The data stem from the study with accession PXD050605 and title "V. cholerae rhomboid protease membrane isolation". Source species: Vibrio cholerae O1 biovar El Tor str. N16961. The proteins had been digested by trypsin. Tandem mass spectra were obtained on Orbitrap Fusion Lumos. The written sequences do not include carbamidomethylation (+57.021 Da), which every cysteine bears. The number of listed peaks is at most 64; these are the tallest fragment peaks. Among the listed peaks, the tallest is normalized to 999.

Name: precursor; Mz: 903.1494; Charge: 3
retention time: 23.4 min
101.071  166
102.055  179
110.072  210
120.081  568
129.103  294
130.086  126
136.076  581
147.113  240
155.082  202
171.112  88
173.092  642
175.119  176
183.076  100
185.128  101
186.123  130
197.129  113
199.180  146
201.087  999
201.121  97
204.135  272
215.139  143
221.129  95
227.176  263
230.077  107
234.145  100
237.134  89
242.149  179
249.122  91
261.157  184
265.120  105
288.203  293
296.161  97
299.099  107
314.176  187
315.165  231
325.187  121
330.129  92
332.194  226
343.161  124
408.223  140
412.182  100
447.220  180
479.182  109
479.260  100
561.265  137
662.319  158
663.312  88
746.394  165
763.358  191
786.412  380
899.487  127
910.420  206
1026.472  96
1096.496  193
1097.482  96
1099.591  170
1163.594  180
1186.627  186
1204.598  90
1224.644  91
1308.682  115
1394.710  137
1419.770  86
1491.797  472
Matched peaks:
m/z 175.119: y_1 +R
m/z 288.203: y_2 +L
m/z 786.412: y_7
m/z 899.487: y_8 +L
m/z 1099.591: y_10 +TV
m/z 1186.627: y_11 +S
m/z 1491.797: y_14 +PAH
m/z 746.394: y_14^2
m/z 201.087: b_2 +EA
m/z 314.176: b_3 +L
m/z 183.076: b_2-18
m/z 296.161: b_3-18
m/z 102.055: a_1
m/z 173.092: a_2
m/z 185.128: internal AL
m/z 197.129: internal VP
m/z 199.180: internal LL-28
m/z 201.121: internal TV
m/z 215.139: internal LT
m/z 221.129: internal TF-28
m/z 227.176: internal LL
m/z 249.122: internal TF
m/z 325.187: internal LPN
m/z 330.129: internal DDV
m/z 110.072: H immonium
m/z 120.081: F immonium
Ranked matches:
1. EALTFDDVLLVPAHSTVLPNTADLR (prob. 90%)
Elemental formula: C121H195N31O39; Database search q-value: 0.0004; Protein match: Inosine-5'-monophosphate dehydrogenase (guaB, Q9KTW3); Location: 9-33; Measured neutral mass: 2706.426 Da